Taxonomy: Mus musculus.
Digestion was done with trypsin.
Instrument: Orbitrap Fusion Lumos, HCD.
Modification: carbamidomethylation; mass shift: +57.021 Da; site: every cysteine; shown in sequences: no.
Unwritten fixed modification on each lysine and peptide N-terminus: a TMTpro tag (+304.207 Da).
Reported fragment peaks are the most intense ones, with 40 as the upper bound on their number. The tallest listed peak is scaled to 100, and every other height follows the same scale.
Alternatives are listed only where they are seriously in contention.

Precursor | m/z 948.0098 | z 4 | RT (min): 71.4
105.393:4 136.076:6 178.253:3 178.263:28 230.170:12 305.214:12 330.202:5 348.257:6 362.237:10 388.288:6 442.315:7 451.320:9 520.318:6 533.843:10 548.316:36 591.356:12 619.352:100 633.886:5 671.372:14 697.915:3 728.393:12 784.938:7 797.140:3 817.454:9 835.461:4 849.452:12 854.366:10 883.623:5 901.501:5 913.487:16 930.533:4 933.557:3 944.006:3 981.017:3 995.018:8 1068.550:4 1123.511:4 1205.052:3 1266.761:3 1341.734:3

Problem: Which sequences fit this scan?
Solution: TKIDCDNLEQYFMQQGGGPDKK
Est. probability: 0.99
Close rivals: none close

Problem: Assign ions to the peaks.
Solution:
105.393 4 n/a
136.076 6 imm. Y
178.253 3 n/a
178.263 28 n/a
230.170 12 n/a
305.214 12 tag ion
330.202 5 n/a
348.257 6 n/a
362.237 10 n/a
388.288 6 n/a
442.315 7 y2++
451.320 9 y1+
520.318 6 n/a
533.843 10 b4++
548.316 36 n/a
591.356 12 n/a
619.352 100 n/a
633.886 5 y7++
671.372 14 b6++
697.915 3 y8++
728.393 12 b7++
784.938 7 b8++
797.140 3 n/a
817.454 9 n/a
835.461 4 n/a
849.452 12 b9++
854.366 10 n/a
883.623 5 y2+
901.501 5 n/a
913.487 16 b10++
930.533 4 n/a
933.557 3 n/a
944.006 3 n/a
981.017 3 n/a
995.018 8 b11++
1068.550 4 b12++
1123.511 4 n/a
1205.052 3 n/a
1266.761 3 y7+
1341.734 3 b6+

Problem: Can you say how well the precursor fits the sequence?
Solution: The theoretical value, m/z 948.0078, yields a relative error of +2.1 ppm.